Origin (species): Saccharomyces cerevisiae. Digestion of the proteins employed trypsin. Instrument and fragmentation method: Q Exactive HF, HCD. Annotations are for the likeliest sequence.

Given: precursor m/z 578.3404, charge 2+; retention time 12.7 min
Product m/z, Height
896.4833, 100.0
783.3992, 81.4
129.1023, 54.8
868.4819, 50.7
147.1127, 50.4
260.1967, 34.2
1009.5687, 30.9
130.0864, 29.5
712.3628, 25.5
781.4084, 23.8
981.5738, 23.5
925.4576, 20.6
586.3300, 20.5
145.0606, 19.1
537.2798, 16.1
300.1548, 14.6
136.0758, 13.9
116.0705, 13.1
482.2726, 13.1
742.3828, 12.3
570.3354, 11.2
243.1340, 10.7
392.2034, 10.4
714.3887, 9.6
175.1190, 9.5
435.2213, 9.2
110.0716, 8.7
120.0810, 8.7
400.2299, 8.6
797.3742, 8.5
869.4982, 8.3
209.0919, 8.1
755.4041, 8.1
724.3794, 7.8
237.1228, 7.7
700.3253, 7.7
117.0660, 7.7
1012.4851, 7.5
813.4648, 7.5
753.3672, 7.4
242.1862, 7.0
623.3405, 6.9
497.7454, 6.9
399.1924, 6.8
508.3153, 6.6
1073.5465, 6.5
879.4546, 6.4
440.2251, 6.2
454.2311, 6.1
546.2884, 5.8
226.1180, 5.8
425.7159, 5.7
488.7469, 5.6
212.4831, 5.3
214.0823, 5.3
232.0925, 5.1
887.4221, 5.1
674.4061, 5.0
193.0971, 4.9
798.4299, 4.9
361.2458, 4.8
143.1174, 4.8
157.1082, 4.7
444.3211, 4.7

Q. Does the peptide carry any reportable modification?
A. None.

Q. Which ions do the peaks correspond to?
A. {"y1": 147.1127, "y2": 260.1967, "y4": 444.3211, "y6": 674.4061, "b4": 482.2726, "b6": 712.3628, "b7": 783.3992, "b7²⁺": 392.2034, "b8": 896.4833, "b9": 1009.5687, "y1-H2O": 129.1023, "y1-NH3": 130.0864, "y2-H2O": 242.1862, "b8-NH3": 879.4546, "a7": 755.4041, "a9": 981.5738}

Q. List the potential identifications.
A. RPLDTEAIIK (almost certain)

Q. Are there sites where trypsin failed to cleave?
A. No.

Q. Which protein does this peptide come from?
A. Pyruvate dehydrogenase E1 component subunit beta, mitochondrial (PDB1, P32473), residues 278 to 287.